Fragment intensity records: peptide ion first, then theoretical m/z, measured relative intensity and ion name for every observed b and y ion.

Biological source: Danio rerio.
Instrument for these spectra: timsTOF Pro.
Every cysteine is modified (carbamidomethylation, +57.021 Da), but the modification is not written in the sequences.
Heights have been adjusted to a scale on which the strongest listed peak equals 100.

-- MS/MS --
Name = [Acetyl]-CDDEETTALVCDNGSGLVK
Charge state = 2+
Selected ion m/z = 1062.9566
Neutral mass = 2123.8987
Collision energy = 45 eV
416.287  100 = y4+ | 433.102  100 = b3+ | 560.340  94 = y6+ | 562.145  93 = b4+ | 949.441  93 = y9+ | 674.383  83 = y7+ | 1048.509  81 = y10+ | 792.235  78 = b6+ | 1333.678  78 = y13+ | 893.283  69 = b7+ |
246.181  65 = y2+ | 691.188  65 = b5+ | 1077.404  50 = b9+ | 1176.473  46 = b10+ | 789.410  41 = y8+ | 1434.726  41 = y14+ | 318.075  39 = b2+ | 964.320  37 = b8+ | 503.319  35 = y5+ | 1232.630  22 = y12+ |
1161.593  20 = y11+

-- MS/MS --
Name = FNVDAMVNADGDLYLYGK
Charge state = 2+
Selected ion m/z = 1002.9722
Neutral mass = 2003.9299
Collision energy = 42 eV
678.292  100 = b6+ | 643.345  78 = y5+ | 361.187  72 = b3+ | 262.119  64 = b2+ | 476.214  60 = b4+ | 756.429  56 = y6+ | 1228.584  52 = y11+ | 367.198  46 = y3+ | 777.360  43 = b7+ | 1043.504  36 = y9+ |
1362.599  32 = b13+ | 480.282  26 = y4+ | 871.456  25 = y7+ | 1077.467  23 = b10+ | 1529.730  21 = y14+ | 1114.542  17 = y10+ | 1458.693  17 = y13+ | 547.251  10 = b5+ | 1249.515  8 = b12+ | 962.440  8 = b9+ |
1327.653  8 = y12+ | 204.134  7 = y2+ | 891.403  7 = b8+ | 928.477  7 = y8+

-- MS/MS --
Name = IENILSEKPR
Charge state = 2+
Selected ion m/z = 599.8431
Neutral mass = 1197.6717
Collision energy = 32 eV
616.341  100 = y5+ | 729.425  93 = y6+ | 357.177  51 = b3+ | 956.552  22 = y8+ | 529.309  17 = y4+ | 272.172  16 = y2+ | 842.509  15 = y7+ | 470.261  14 = b4+ | 400.267  10 = y3+ | 670.377  7 = b6+ |
243.134  7 = b2+ | 583.345  6 = b5+ | 799.420  4 = b7+ | 1085.595  3 = y9+ | 927.515  3 = b8+

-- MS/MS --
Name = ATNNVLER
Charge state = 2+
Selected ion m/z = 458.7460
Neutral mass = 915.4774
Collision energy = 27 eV
417.246  100 = y3+ | 630.357  77 = y5+ | 516.314  54 = y4+ | 613.330  48 = b6+ | 744.400  45 = y6+ | 401.178  44 = b4+ | 304.162  32 = y2+ | 287.135  31 = b3+ | 742.373  31 = b7+ | 845.448  28 = y7+

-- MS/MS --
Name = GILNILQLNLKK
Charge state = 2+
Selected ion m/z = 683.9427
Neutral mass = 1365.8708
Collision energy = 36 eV
856.561  100 = y7+ | 743.477  46 = y6+ | 969.646  38 = y8+ | 398.240  33 = b4+ | 1083.688  30 = y9+ | 615.419  27 = y5+ | 502.335  22 = y4+ | 511.324  18 = b5+ | 275.208  13 = y2+ | 388.292  11 = y3+ |
1196.772  11 = y10+ | 284.197  8 = b3+ | 752.466  7 = b7+ | 865.551  5 = b8+ | 171.113  4 = b2+ | 624.408  4 = b6+ | 1092.678  4 = b10+ | 979.594  3 = b9+ | 1220.772  1 = b11+